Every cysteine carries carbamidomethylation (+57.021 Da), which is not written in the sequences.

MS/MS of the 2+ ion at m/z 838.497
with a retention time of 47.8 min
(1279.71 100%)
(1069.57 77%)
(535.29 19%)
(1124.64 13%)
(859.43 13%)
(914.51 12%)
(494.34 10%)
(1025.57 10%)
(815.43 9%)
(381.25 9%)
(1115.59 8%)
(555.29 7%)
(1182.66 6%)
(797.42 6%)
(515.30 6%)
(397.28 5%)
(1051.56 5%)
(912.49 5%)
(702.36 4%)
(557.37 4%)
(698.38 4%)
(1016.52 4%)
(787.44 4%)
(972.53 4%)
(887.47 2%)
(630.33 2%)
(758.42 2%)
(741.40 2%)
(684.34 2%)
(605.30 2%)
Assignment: VALLPIPLGTADFLVH (0.90)
Theoretical neutral mass: 1674.9709 Da | Intensity explained: 72% | Bonds covered: 7 of 15 | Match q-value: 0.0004 | Stretches of unproven order: V1-L4, G9-A11, F13-H16
Ions assigned: [(1279.71, "y(12)"), (1069.57, "y(10)"), (535.29, "y(10)^2"), (859.43, "y(8)"), (494.34, "b(5)"), (381.25, "int IPLG"), (1182.66, "y(11)"), (515.30, "y(4)"), (397.28, "b(4)"), (1051.56, "y(10)-H2O"), (972.53, "y(9)"), (630.33, "y(5)")]

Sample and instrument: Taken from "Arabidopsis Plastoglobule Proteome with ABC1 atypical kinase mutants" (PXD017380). Organism(s): Arabidopsis thaliana. Experimental condition: strain: Col-0; time: 2.5 weeks growth; medium: soil, 16 hour photoperiod. Protein cleavage by trypsin. The instrument in this experiment was Q Exactive.